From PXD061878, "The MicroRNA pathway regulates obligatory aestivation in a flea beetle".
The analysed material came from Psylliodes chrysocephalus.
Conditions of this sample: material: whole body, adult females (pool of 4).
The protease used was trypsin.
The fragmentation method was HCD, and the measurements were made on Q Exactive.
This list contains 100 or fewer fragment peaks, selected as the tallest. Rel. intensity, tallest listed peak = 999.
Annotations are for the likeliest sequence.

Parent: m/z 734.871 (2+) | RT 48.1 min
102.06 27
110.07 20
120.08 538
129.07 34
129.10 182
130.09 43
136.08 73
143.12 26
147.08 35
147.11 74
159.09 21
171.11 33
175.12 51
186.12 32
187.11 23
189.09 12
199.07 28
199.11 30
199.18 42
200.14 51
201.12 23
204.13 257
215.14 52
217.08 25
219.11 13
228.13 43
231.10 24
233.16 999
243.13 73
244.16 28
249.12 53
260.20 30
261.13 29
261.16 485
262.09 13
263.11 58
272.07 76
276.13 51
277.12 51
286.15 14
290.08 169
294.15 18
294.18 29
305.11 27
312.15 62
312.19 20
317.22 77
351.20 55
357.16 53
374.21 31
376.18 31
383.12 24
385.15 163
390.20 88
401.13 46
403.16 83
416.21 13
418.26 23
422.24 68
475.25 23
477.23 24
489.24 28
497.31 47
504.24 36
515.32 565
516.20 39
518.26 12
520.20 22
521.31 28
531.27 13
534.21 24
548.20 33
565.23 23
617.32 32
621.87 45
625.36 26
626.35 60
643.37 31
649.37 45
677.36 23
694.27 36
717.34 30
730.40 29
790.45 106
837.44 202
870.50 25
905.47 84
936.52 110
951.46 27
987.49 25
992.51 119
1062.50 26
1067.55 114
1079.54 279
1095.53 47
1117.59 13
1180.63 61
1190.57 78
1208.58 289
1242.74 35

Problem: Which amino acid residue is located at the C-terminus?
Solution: K, that is, lysine.

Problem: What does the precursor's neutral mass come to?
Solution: Neutral mass: 1467.727 Da; formula: (m/z − 1.00728) × 2.

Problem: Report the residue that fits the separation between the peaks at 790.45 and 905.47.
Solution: The spacing of 115.02 matches aspartate (D), whose residue mass is 115.03.

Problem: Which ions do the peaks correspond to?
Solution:
* 147.11 = y1
* 204.13 = y2
* 317.22 = y3
* 418.26 = y4
* 515.32 = y5
* 643.37 = y6
* 790.45 = y7
* 905.47 = y8
* 992.51 = y9
* 1079.54 = y10
* 1208.58 = y11
* 261.16 = b2
* 390.20 = b3
* 477.23 = b4
* 129.10 = y1-H2O
* 130.09 = y1-NH3
* 186.12 = y2-H2O
* 187.11 = y2-NH3
* 625.36 = y6-H2O
* 626.35 = y6-NH3
* 1062.50 = y10-NH3
* 531.27 = y10-H2O^2+
* 1190.57 = y11-H2O
* 233.16 = a2
* 143.12 = int(IG-CO)
* 171.11 = int(IG)
* 189.09 = int(ES-CO)
* 199.07 = int(ES-H2O)
* 199.11 = int(PT)
* 215.14 = int(TI)
* 217.08 = int(ES)
* 243.13 = int(LE)
* 276.13 = int(FQ)
* 294.18 = int(PTI-H2O)
* 312.19 = int(PTI)
* 102.06 = E immonium
* 120.08 = F immonium

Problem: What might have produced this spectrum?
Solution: FLESSDFQPTIGK, near certain
Probable co-eluting peptide: EC[Carbamidomethyl]IMVTSGAVAFGK (2+, m/z 735.36): b2 290.08, y3 351.20, b3 403.16, y4 422.24, y5 521.31, b4 534.21, y7 649.37, y9 837.44, y10 936.52, y11 1067.55, y12 1180.63